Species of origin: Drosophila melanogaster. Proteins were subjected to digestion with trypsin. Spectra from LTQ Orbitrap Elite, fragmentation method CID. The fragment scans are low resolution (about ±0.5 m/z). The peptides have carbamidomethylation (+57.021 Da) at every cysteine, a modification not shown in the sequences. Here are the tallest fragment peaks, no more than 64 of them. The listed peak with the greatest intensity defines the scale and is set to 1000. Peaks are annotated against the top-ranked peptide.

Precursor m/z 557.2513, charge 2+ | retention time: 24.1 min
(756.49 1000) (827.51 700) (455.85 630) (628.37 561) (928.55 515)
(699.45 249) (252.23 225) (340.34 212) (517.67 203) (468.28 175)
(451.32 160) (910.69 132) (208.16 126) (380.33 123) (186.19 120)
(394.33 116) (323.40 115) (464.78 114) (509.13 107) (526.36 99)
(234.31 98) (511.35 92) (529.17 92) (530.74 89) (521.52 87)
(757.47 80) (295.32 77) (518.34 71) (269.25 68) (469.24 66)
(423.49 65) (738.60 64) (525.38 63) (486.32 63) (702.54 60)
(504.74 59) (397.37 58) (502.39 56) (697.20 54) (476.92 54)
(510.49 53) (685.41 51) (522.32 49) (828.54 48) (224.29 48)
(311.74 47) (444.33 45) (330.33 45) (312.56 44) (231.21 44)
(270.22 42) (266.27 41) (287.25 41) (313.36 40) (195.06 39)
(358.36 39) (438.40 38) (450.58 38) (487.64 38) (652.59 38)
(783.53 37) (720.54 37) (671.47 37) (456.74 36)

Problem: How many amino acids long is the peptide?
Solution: A total of 11 residues.

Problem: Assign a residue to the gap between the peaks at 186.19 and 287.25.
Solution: The difference is 101.06, which corresponds to threonine (T), residue mass 101.05.

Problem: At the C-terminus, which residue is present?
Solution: K = lysine.

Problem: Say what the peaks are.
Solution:
b2: 186.19
y2: 234.31
b3-H2O: 269.25
b3: 287.25
a4: 330.33
b4-H2O: 340.34
b4: 358.36
y3: 394.33
b5-H2O: 397.37
y9-H2O(2+): 455.85
y9(2+): 464.78
b6-H2O: 468.28
b6: 486.32
y10(2+): 529.17
y5: 628.37
y6: 699.45
b8-H2O: 702.54
b8: 720.54
y7: 756.49
y7+i: 757.47
y8: 827.51
y8+i: 828.54
y9: 928.55

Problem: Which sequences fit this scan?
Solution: {"GQTAGASFCSK": "almost certain, 99%"}

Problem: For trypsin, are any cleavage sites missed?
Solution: There are none.

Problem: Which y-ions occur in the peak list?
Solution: y2, y3, y5, y6, y7, y8, y9 and y10.

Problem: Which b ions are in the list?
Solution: b2, b3, b4, b6 and b8.

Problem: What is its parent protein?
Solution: Period circadian protein (per, P07663), residues 447 to 457.